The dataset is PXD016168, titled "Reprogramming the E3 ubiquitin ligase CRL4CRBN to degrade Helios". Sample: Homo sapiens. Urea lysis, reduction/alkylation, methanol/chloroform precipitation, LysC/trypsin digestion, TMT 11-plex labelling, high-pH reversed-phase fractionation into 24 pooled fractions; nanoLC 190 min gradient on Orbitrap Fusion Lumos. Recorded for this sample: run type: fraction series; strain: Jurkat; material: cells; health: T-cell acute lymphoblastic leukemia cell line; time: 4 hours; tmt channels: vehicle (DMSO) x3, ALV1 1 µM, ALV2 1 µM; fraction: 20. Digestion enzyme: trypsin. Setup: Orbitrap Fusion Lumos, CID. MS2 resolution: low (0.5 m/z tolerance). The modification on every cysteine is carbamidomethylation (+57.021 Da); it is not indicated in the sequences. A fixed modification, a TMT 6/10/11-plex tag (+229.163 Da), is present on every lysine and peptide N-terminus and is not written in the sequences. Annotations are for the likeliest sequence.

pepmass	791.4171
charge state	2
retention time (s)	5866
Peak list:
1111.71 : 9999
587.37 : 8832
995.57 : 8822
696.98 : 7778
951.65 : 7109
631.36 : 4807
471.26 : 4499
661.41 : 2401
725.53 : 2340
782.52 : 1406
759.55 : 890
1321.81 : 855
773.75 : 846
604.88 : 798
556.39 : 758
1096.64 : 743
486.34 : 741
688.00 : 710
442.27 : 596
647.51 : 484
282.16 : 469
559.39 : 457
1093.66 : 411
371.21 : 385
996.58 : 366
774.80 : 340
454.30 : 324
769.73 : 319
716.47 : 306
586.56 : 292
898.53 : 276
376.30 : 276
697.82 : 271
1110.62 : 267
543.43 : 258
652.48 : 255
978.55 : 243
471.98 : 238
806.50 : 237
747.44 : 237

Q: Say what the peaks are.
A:
1111.71  b8
587.37  b3
995.57  y10
951.65  b7
631.36  y6
471.26  y5
782.52  precursor-H2O++
1321.81  b10
1096.64  y11
486.34  b2
559.39  a3
1093.66  b8-H2O
996.58  y10 13C
454.30  y5-NH3
898.53  y9
978.55  y10-NH3

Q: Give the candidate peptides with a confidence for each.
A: QQTPPGLCPLAGN
Est. probability: 0.99
Other contenders: none

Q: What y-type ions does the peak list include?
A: y5, y6, y9, y10 and y11.

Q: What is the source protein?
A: Oligoribonuclease, mitochondrial (REXO2, Q9Y3B8), residues 130 to 142.

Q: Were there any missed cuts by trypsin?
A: No missed sites.